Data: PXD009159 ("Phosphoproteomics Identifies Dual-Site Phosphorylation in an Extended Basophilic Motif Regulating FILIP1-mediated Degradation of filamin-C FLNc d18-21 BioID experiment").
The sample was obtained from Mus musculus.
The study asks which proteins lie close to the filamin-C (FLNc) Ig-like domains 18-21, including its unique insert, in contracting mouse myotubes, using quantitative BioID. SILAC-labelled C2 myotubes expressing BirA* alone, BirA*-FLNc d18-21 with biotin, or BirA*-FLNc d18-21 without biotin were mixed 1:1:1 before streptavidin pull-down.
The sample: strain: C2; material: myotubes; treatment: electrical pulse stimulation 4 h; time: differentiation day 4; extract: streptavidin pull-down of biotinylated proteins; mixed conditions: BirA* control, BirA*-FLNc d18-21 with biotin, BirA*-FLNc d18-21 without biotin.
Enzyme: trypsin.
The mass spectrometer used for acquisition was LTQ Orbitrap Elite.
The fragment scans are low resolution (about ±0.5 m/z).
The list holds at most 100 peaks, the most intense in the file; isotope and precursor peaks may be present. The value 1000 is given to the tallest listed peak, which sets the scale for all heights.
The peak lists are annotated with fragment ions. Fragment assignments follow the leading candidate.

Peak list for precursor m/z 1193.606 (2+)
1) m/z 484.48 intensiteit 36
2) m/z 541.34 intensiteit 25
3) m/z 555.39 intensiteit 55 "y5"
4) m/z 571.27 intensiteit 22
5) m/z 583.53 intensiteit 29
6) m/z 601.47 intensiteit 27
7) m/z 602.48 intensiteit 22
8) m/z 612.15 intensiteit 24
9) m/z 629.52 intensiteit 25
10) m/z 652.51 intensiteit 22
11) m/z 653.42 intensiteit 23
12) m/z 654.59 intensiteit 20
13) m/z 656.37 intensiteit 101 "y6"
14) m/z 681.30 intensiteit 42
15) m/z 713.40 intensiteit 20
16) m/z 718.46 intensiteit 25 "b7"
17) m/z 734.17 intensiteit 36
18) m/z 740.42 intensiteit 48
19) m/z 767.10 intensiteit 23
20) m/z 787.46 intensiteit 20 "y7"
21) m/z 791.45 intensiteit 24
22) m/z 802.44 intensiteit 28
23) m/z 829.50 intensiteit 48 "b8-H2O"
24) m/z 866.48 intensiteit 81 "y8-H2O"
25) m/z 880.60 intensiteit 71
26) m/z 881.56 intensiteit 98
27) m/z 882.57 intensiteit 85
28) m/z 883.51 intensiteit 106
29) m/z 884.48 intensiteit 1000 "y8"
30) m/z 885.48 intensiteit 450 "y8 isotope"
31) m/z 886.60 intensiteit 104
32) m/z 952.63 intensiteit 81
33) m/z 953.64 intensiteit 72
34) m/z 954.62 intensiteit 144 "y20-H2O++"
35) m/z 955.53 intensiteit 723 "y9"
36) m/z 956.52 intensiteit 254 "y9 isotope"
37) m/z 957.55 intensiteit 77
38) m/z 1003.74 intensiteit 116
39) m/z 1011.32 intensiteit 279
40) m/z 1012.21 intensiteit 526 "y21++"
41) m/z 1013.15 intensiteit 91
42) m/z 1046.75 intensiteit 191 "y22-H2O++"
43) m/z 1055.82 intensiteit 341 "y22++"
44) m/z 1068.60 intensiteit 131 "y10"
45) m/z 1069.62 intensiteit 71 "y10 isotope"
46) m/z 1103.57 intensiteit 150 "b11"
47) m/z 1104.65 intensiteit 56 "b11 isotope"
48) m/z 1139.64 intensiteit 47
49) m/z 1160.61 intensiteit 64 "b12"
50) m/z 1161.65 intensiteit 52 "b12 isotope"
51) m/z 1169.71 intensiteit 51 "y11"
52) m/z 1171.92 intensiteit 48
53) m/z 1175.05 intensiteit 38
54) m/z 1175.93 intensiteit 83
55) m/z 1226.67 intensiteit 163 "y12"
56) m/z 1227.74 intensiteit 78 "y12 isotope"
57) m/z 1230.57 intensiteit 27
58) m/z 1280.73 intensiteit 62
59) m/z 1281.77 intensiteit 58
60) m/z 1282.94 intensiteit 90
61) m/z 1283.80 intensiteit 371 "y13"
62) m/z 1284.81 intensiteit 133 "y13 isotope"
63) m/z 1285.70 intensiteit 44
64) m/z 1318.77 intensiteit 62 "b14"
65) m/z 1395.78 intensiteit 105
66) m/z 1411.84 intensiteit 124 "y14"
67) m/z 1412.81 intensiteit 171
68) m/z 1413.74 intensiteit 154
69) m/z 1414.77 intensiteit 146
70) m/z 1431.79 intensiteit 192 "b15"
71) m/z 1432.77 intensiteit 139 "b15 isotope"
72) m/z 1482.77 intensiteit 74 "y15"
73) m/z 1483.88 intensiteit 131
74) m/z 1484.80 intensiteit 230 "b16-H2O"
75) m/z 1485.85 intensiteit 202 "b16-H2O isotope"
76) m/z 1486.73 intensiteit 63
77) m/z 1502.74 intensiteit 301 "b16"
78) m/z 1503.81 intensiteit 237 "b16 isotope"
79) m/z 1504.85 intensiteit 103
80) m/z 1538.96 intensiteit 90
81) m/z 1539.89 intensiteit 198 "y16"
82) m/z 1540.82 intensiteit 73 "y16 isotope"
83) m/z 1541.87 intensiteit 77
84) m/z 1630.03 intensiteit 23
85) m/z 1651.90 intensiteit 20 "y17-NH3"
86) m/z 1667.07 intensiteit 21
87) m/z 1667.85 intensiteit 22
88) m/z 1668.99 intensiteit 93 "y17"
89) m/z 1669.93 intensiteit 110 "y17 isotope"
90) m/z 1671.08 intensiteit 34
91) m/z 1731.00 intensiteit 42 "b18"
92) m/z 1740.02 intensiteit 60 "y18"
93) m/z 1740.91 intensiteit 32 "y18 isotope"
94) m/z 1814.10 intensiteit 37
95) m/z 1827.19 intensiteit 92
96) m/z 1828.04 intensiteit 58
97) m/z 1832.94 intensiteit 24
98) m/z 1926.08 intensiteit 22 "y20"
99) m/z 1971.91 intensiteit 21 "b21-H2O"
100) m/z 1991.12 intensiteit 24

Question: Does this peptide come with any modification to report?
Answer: Yes. Modification list: a heavy SILAC label on K24.

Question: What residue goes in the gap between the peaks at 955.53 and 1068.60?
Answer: A difference of 113.07 is observed; it matches leucine or isoleucine (L/I), residue mass 113.08.

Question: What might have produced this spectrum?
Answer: YLSPVSAEGAQGGTIAPMTGTIEK[+8.0142], near certain

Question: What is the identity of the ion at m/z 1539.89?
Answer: m/z 1539.89 is labelled y16, which refers to the last 16 residues (GAQGGTIAPMTGTIEK), charge 1+.

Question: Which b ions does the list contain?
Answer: b7, b11, b12, b14, b15, b16 and b18.